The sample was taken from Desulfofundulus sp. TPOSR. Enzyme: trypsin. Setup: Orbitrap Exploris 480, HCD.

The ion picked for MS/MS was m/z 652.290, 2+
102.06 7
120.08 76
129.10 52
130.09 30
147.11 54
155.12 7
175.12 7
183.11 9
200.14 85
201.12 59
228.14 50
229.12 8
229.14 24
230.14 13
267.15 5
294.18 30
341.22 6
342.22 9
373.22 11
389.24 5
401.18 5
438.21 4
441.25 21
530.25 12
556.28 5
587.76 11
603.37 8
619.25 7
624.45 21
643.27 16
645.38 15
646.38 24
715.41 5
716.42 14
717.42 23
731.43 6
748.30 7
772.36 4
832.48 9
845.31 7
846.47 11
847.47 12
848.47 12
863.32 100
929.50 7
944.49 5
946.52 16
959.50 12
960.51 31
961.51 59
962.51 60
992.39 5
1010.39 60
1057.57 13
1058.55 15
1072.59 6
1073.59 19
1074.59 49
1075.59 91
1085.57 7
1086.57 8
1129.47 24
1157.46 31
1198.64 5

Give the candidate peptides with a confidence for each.
EDRMSEDFFK - confident

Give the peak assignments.
a1 (102.06) | imm. F (120.08) | y1-H2O (129.10) | y1-NH3 (130.09) | y1 (147.11) | y2 (294.18) | b3 (401.18) | y3 (441.25) | y8²⁺ (530.25) | y4 (556.28) | y9²⁺ (587.76) | b5 (619.25) | b6 (748.30) | y6 (772.36) | b7-H2O (845.31) | b7 (863.32) | b8-H2O (992.39) | b8 (1010.39) | a9 (1129.47) | b9 (1157.46)

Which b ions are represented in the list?
b3, b5, b6, b7, b8 and b9.

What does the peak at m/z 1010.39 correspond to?
The peak at m/z 1010.39 belongs to b8, i.e. the first 8 residues (EDRMSEDF), charge 1+.

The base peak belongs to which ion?
m/z 863.32 corresponds to b7, i.e. the first 7 residues (EDRMSED), charge 1+.